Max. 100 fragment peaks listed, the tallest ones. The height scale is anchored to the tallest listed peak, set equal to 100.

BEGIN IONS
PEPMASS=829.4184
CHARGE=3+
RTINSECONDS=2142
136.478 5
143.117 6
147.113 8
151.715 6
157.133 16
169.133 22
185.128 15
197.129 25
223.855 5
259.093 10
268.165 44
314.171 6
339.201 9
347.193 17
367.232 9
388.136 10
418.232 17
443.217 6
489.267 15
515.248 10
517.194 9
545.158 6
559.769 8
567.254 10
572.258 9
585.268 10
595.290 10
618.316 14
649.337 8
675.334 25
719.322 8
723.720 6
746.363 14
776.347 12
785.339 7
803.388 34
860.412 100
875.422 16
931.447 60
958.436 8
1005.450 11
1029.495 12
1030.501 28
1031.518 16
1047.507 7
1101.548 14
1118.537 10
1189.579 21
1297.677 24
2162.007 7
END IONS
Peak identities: y1 (147.11); a2 (157.13); int. PV-CO (169.13); b2 (185.13); int. PV (197.13); int. EE (259.09); int. APV (268.17); b3 (314.17); int. AAPV (339.20); y3 (347.19); int. PVAV (367.23); int. EEE (388.14); y4 (418.23); b4 (443.22); y5 (489.27); b5 (572.26); y6 (618.32); y15++ (649.34); y7 (675.33); b6 (719.32); y8 (746.36); b7 (776.35); y9 (803.39); y10 (860.41); b8 (875.42); y11 (931.45); b9-H2O (958.44); b10-H2O (1029.50); y12 (1030.50); b10 (1047.51); y13 (1101.55); b11 (1118.54); b12 (1189.58); y15 (1297.68)
Ranked matches: {"AIEEEFGVTAAAPVAVAGGAGEAAAEK": 0.99}
Modifications: none; Formula: C108H172N28O39; Calculated monoisotopic mass: 2485.2336 Da; Precursor neutral mass: 2485.233 Da

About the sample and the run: Protein cleavage by trypsin. The instrument in this experiment was Q Exactive HF; ions were fragmented by HCD.